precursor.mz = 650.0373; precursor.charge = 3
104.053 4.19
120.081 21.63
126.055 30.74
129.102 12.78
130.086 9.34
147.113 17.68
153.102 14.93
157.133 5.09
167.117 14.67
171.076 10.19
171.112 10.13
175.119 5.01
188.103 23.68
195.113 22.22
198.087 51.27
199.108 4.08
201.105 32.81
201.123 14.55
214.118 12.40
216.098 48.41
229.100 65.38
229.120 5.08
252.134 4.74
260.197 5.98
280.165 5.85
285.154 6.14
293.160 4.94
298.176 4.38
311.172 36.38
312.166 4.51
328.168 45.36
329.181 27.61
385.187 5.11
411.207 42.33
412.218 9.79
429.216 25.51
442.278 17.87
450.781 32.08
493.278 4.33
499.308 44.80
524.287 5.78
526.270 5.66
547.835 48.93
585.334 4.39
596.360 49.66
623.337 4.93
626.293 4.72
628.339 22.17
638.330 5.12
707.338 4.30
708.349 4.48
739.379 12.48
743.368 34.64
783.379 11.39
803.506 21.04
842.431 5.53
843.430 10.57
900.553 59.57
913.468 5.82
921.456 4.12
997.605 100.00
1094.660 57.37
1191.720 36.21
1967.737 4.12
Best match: NTIPMVTPPPPPVFSLLK
Reliability: 0.99
Modified residues: none; Chemical formula: C93H150N20O23S; Intensity explained: 76%; Bonds covered: 9 of 17; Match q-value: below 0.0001; From protein: Calcium-activated chloride channel regulator 4 (CLCA4, Q14CN2); Position in protein: 284-301; Residues the ladder does not order: N1-T2, P4-T7, P12-L16
Explained peaks: y1+ at 147.113, y2+ at 260.197, y7+ at 803.506, y8+ at 900.553, y8++ at 450.781, y9+ at 997.605, y9++ at 499.308, y10+ at 1094.660, y10++ at 547.835, y11+ at 1191.720, y11++ at 596.360, b2+ at 216.098, b3+ at 329.181, y1-H2O+ at 129.102, y1-NH3+ at 130.086, b2-H2O+ at 198.087, b3-H2O+ at 311.172, b6-H2O+ at 638.330, b7-H2O+ at 739.379, a2+ at 188.103, internal PP-CO at 167.117, internal TP-CO at 171.112, internal PP at 195.113, internal TP at 199.108, internal PM-CO at 201.105, internal VT at 201.123, internal PM at 229.100, internal VTP-H2O at 280.165, internal VTP at 298.176, internal PMV at 328.168, internal PMVT at 429.216, internal PMVTP at 526.270, imm(M) at 104.053, imm(F) at 120.081

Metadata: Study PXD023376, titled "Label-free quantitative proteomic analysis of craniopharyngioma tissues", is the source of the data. The sample under study is from Homo sapiens. Frozen tumor tissue digested with trypsin; label-free nanoLC-MS/MS on Ultimate 3000 RSLC with EASY-Spray C18 50 cm column coupled to Q Exactive Plus, data-dependent top-15 HCD acquisition. Conditions of this sample: material: tumor tissue; clinical group: papillary craniopharyngioma. Digested with trypsin. Fragmentation: HCD; instrument: Q Exactive Plus.